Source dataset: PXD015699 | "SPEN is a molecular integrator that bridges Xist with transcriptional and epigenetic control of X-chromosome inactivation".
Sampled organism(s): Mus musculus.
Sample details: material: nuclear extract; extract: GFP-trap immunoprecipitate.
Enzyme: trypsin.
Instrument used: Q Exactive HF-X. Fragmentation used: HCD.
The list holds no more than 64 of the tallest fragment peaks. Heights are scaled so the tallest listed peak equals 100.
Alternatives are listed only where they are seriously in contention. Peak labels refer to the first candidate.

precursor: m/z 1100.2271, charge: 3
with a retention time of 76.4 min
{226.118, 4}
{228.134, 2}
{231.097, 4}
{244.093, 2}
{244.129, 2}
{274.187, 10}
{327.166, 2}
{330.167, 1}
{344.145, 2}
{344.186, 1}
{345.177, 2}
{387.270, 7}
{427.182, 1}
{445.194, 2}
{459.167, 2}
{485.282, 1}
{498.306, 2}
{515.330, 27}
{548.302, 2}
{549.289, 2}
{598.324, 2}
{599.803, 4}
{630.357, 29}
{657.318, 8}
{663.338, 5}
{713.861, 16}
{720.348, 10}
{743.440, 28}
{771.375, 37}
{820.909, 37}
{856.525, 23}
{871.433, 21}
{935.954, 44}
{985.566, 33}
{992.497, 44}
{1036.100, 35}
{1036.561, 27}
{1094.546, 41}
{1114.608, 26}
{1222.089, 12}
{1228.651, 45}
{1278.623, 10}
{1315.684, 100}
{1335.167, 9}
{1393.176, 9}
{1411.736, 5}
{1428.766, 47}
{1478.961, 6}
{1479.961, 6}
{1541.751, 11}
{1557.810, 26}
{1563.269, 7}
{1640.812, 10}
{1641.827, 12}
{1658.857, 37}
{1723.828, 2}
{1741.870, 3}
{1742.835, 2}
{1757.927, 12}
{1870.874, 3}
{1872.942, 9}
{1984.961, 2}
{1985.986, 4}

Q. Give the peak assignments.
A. 274.187 [y2 +VR], 387.270 [y3 +L], 515.330 [y4 +Q], 630.357 [y5 +D], 743.440 [y6 +L], 856.525 [y7 +L], 985.566 [y8 +E], 1114.608 [y9 +E], 1228.651 [y10 +N], 1315.684 [y11 +S], 1428.766 [y12 +L], 1557.810 [y13 +E], 1658.857 [y14 +T], 1757.927 [y15 +V], 1872.942 [y16 +D], 345.177 [b3 +TDK], 598.324 [b5 +PR], 599.803 [b10(2+)], 657.318 [b11(2+) +D], 713.861 [b12(2+) +L], 1541.751 [b13 +D], 771.375 [b13(2+)], 1640.812 [b14 +V], 820.909 [b14(2+)], 1741.870 [b15 +T], 871.433 [b15(2+)], 935.954 [b16(2+) +E], 992.497 [b17(2+) +L], 1278.623 [b22(2+)], 1335.167 [b23(2+) +L], 498.306 [y4-17], 1411.736 [y12-17], 1641.827 [y14-17], 327.166 [b3-18], 1094.546 [precursor-17(3+)], 231.097 [TE internal], 244.093 [NE internal], 244.129 [DK internal], 330.167 [VTE internal], 344.145 [DDL internal], 445.194 [DVTE internal]

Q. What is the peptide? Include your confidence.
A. TDKPRLEDKDDLDVTELSNEELLDQLVR
Confidence in the match: 0.99

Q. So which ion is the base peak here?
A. The peak at m/z 1315.684 is the ion y11, which here means the last 11 residues (SNEELLDQLVR), charge 1+.

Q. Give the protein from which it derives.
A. Lamina-associated polypeptide 2, isoforms alpha/zeta (Tmpo, Q61033), residues 98 to 125.

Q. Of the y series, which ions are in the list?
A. y2, y3, y4, y5, y6, y7, y8, y9, y10, y11, y12, y13, y14, y15 and y16.

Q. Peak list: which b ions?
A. b3, b5, b10, b11, b12, b13, b14, b15, b16, b17, b22 and b23.